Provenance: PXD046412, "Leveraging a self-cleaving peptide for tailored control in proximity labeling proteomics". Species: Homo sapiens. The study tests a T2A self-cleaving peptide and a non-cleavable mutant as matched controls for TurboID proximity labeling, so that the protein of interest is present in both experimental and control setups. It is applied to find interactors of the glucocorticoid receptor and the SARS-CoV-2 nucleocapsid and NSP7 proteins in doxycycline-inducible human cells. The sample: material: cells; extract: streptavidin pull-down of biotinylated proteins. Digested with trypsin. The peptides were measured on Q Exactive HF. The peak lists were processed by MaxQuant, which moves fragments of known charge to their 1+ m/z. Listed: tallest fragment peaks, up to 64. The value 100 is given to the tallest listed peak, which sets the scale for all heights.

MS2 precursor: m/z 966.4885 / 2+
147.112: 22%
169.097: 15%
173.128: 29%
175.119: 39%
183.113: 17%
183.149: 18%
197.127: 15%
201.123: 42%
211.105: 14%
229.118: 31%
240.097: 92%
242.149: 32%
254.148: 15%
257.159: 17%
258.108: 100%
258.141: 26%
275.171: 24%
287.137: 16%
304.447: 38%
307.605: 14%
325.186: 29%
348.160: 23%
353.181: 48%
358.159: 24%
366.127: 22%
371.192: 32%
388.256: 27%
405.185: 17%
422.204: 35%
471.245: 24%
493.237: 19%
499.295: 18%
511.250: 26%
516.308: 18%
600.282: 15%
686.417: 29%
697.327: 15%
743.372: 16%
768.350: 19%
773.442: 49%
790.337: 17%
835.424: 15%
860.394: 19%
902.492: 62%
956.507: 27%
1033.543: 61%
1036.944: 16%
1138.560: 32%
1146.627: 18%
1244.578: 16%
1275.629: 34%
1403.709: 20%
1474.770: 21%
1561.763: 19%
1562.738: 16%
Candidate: EQLSAQELMESGLQIQK
Estimated confidence: confident
Calculated mass: 1930.9670 Da; Bonds covered: 13 of 16; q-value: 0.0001; Protein match: TP53-binding protein 1 (TP53BP1, Q12888); Neutral mass: 1930.962 Da; Stretches of unproven order: E1-Q2, Q6-E7, G12-L13
Annotation: 147.112 = y1, 173.128 = internal-LS-CO, 183.113 = internal-LS-H2O, 201.123 = internal-LS, 240.097 = b2-H2O, 242.149 = internal-QL, 257.159 = y2-H2O, 258.108 = b2, 258.141 = y2-NH3, 275.171 = y2, 353.181 = b3-H2O, 371.192 = b3, 388.256 = y3, 499.295 = y4-NH3, 511.250 = b5-H2O, 516.308 = y4, 686.417 = y6, 768.350 = b7-H2O, 773.442 = y7, 902.492 = y8, 1033.543 = y9, 1146.627 = y10, 1403.709 = y12, 1474.770 = y13, 1561.763 = y14